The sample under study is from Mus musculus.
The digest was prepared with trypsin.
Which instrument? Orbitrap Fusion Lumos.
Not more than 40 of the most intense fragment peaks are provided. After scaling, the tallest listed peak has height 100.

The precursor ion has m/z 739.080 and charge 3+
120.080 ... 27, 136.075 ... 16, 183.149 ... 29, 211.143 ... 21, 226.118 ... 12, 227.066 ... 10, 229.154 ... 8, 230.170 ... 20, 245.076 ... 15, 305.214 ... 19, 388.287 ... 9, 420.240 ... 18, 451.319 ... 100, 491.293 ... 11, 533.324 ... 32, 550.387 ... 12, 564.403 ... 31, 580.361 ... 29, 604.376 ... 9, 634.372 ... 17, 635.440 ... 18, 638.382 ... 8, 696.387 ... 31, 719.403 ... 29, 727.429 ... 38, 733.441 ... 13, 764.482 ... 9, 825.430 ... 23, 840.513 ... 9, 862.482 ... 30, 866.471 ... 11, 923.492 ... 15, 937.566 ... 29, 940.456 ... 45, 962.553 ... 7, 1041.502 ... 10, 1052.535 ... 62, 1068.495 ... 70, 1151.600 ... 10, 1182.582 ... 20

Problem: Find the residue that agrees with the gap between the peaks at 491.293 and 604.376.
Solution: A residue mass of 113.084, that of leucine or isoleucine (L/I), matches the observed gap of 113.083.

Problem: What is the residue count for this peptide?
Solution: Length: 14 residues.

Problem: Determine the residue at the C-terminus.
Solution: Lysine (K)

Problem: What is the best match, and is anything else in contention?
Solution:
* [+304.2071]-WLDFGEVATQEALK[+304.2071] | 99%

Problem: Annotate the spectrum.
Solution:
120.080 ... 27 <F immonium>, 136.075 ... 16 <n/a>, 183.149 ... 29 <n/a>, 211.143 ... 21 <n/a>, 226.118 ... 12 <n/a>, 227.066 ... 10 <n/a>, 229.154 ... 8 <n/a>, 230.170 ... 20 <n/a>, 245.076 ... 15 <n/a>, 305.214 ... 19 <tag ion>, 388.287 ... 9 <n/a>, 420.240 ... 18 <n/a>, 451.319 ... 100 <y1>, 491.293 ... 11 <b1>, 533.324 ... 32 <n/a>, 550.387 ... 12 <n/a>, 564.403 ... 31 <y2>, 580.361 ... 29 <n/a>, 604.376 ... 9 <b2>, 634.372 ... 17 <n/a>, 635.440 ... 18 <y3>, 638.382 ... 8 <n/a>, 696.387 ... 31 <n/a>, 719.403 ... 29 <b3>, 727.429 ... 38 <n/a>, 733.441 ... 13 <n/a>, 764.482 ... 9 <y4>, 825.430 ... 23 <n/a>, 840.513 ... 9 <n/a>, 862.482 ... 30 <n/a>, 866.471 ... 11 <b4>, 923.492 ... 15 <b5>, 937.566 ... 29 <n/a>, 940.456 ... 45 <n/a>, 962.553 ... 7 <n/a>, 1041.502 ... 10 <n/a>, 1052.535 ... 62 <b6>, 1068.495 ... 70 <n/a>, 1151.600 ... 10 <b7>, 1182.582 ... 20 <n/a>

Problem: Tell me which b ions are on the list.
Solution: b1, b2, b3, b4, b5, b6 and b7.